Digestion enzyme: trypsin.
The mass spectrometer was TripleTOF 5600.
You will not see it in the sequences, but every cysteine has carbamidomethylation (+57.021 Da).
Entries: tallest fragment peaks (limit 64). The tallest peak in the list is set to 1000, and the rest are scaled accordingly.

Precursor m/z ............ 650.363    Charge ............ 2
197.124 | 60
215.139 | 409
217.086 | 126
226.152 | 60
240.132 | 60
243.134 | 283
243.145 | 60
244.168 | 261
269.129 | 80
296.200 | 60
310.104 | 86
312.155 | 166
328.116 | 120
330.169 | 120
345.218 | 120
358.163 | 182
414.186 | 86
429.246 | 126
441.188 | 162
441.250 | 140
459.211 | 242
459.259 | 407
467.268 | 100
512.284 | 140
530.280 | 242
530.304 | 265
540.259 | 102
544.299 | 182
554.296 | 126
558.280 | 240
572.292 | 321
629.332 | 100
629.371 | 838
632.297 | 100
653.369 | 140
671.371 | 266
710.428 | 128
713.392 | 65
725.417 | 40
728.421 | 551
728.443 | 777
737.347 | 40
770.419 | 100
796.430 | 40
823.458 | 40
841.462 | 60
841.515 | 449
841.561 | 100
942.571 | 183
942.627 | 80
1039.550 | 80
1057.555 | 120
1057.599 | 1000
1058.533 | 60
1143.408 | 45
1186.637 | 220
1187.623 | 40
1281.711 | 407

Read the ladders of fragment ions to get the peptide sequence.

The precursor at m/z 650.363 with charge 2+ has a neutral mass of 1298.711 Da.

y series, reading in from the C-terminus, initial value water plus a proton (19.018):
y2 244.168: +225.150 = possibly K + P (order not shown)
y3 345.218: +101.050 = T
y? 459.259: +114.041 = tentatively N, or G + G
y? 530.304: +71.045 = A
y? 629.371: +99.067 = V
y? 728.421: +99.050 = V
y? 841.515: +113.094 = L/I
y? 942.571: +101.056 = T
y? 1057.599: +115.028 = D
y? 1186.637: +129.038 = E
Final y -> MH+: 113.08 = L/I

We read the b series from the N-terminus, starting from a proton (1.007):
b2 243.134: +242.127 = possibly E + L/I, or K + N (order not shown)
b3 358.163: +115.029 = D
b4 459.211: +101.048 = T
b5 572.292: +113.081 = L/I
b6 671.371: +99.079 = V
b8 841.462: +170.091 = possibly A + V, or G + L/I (order not shown)

So far the sequence reads LEDTLVVA<gap 114.041>T<gap 225.150>, with masses in place of the unread parts. L is written for L/I.

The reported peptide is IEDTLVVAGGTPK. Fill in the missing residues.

GG accounts for the 114.041 gap (calc. 114.043).
PK accounts for the 225.150 gap (calc. 225.148).
The whole peptide comes to 1298.708 Da, against 1298.711 measured.

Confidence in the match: 99%
Fragment annotation: a2+ = 215.139 | b2+ = 243.134 | y2+ = 244.168 | a3+ = 330.169 | y3+ = 345.218 | b3+ = 358.163 | y5-H2O+ = 441.250 | b4+ = 459.211 | y5+ = 459.259 | y6-H2O+ = 512.284 | y6+ = 530.304 | a5+ = 544.299 | b5+ = 572.292 | y7+ = 629.371 | b6+ = 671.371 | y8-H2O+ = 710.428 | y8+ = 728.421 | b7+ = 770.419 | b8-H2O+ = 823.458 | b8+ = 841.462 | y9+ = 841.515 | y10+ = 942.571 | y11+ = 1057.599 | y12+ = 1186.637